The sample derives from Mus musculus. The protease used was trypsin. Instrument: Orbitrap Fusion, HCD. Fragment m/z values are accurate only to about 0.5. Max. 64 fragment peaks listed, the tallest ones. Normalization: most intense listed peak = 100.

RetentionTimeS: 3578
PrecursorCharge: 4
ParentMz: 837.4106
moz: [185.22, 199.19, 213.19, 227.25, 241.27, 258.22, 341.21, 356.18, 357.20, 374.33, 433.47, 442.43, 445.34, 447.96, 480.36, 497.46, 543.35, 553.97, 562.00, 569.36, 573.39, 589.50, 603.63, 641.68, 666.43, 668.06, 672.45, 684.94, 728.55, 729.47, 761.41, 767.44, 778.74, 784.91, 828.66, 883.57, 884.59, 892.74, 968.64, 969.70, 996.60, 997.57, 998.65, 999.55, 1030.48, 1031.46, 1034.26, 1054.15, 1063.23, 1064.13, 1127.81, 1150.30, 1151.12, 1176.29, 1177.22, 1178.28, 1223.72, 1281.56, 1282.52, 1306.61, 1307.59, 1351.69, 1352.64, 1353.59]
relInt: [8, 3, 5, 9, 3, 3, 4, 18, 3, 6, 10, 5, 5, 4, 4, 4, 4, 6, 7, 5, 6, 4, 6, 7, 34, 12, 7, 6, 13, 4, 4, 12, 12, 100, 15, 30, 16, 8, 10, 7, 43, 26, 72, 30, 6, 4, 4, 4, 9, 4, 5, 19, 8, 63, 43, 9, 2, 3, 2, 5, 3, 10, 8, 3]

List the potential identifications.
TRPTILGSGLPEEPDQSLSSPEEVFHSGHSR
ID confidence: high, 99%

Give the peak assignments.
b2 258.22 | b9-H2O(2+) 433.47 | b9(2+) 442.43 | y5 543.35 | b5 569.36 | y18(3+) 666.43 | y12(2+) 684.94 | y13(2+) 728.55 | y21-H2O(3+) or y21-NH3(3+) 778.74 | y15(2+) 828.66 | b9 883.57 | b9 13C 884.59 | y16(2+) 892.74 | a10 968.64 | b10 996.60 | b10 13C 997.57 | y18(2+) 998.65 | y19(2+) 1063.23 | y20(2+) 1127.81 | y21(2+) 1176.29 | y22-H2O(2+) 1223.72 | y11 1281.56 | y11 13C 1282.52 | b13 1351.69 | b13 13C 1352.64

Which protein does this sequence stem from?
Early estrogen-induced gene 1 protein (Eeig1, Q78T81), residues 199 to 229.

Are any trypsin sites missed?
No missed cleavages.

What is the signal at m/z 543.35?
Ion y5 is the peak at m/z 543.35: the last 5 residues (SGHSR), charge 1+.

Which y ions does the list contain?
y5, y11, y12, y13, y15, y16, y18, y19, y20 and y21.